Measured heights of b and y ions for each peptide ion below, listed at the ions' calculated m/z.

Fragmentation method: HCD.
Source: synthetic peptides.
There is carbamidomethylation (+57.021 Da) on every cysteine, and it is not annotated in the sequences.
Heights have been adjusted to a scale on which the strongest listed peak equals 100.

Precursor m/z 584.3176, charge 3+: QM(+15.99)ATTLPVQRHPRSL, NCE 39
110.071,6 imm H
132.102,4 y1
276.101,5 b2
375.235,2 y3
383.228,2 y6 2+
447.257,2 y7 2+
472.288,26 y4
545.317,73 y9 2+
601.859,29 y10 2+
609.347,16 y5
652.383,61 y11 2+
702.907,42 y12 2+
738.426,100 y13 2+
811.943,2 y14 2+
1089.628,5 y9

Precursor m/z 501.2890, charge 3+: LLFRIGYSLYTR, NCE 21
227.175,11 b2
276.167,2 y2
320.177,2 y5 2+
432.261,1 b7 2+
439.230,11 y3
475.777,2 b8 2+
552.314,4 y4
564.812,3 y9 2+
638.346,100 y10 2+
639.346,23 y5
694.888,22 y11 2+
700.450,2 b6
863.514,3 b7
950.546,3 b8

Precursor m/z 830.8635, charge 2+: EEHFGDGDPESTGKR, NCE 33
175.119,13 y1
396.151,48 b3
543.220,7 b4
548.315,8 y5
701.821,24 y13 2+
715.268,6 b6
774.410,100 y7
887.317,11 b8
889.437,5 y8
946.459,17 y9
1061.486,5 y10
1118.507,38 y11
1265.576,27 y12

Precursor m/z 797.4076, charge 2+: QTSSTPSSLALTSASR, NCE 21
175.119,2 y1
230.114,23 b2
262.151,5 y2
317.146,4 b3
333.188,4 y3
404.178,5 b4
420.220,13 y4
505.225,27 b5
521.268,19 y5
545.299,28 y11 2+
595.822,5 y12 2+
634.352,13 y6
682.854,4 y14 2+
705.389,20 y7
733.378,3 y15 2+
818.473,6 y8
889.426,3 b9
905.505,6 y9
960.463,2 b10
992.537,4 y10
1073.547,2 b11
1089.590,100 y11
1174.595,1 b12
1190.638,8 y12
1277.670,6 y13
1364.702,14 y14

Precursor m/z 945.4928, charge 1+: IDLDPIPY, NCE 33
229.118,25 b2
279.134,100 y2
342.202,6 b3
457.229,46 b4
489.271,4 y4
554.282,63 b5
667.366,30 b6

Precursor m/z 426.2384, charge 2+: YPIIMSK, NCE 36
147.113,32 y1
234.145,100 y2
261.123,12 b2
344.707,21 y6 2+
365.185,85 y3
374.207,3 b3
478.269,71 y4
487.292,2 b4
591.353,38 y5
688.406,15 y6

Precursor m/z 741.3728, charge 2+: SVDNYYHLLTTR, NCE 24
175.119,8 y1
187.108,16 b2
276.167,8 y2
302.135,10 b3
370.724,3 y6 2+
377.214,29 y3
416.178,13 b4
452.256,4 y7 2+
490.298,33 y4
533.788,9 y8 2+
579.241,25 b5
590.809,57 y9 2+
603.382,33 y5
648.323,100 y10 2+
697.857,9 y11 2+
740.441,71 y6
742.304,6 b6
879.363,15 b7
903.505,69 y7
992.447,19 b8
1066.568,17 y8
1105.531,15 b9
1180.611,8 y9
1206.579,3 b10
1295.638,25 y10
1307.627,1 b11

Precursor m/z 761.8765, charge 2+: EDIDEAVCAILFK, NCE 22
147.113,19 y1
245.077,48 b2
294.181,33 y2
358.161,23 b3
407.265,58 y3
473.188,16 b4
520.349,16 y4
525.786,2 y9 2+
583.300,5 y10 2+
591.386,19 y5
602.230,20 b5
639.842,18 y11 2+
673.268,27 b6
697.355,2 y12 2+
751.417,100 y6
772.336,22 b7
850.486,88 y7
921.523,82 y8
932.367,4 b8
1003.404,11 b9
1050.565,38 y9
1116.488,20 b10
1165.592,69 y10
1229.572,10 b11
1278.676,13 y11
1376.640,7 b12